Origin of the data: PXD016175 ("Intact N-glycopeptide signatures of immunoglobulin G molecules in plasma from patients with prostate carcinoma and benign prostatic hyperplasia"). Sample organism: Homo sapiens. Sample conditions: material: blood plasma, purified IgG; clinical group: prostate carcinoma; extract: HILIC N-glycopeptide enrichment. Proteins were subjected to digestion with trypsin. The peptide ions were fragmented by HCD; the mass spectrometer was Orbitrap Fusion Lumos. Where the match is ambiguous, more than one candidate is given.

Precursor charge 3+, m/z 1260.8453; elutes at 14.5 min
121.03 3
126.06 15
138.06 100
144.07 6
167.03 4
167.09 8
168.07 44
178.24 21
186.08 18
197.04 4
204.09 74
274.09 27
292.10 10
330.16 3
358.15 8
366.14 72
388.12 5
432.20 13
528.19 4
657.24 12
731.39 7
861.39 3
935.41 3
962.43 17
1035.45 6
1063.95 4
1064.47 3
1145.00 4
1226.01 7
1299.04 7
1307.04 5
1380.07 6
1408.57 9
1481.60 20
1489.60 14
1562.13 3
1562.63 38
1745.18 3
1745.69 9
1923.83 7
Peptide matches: none found
Precursor neutral mass: 3779.514 Da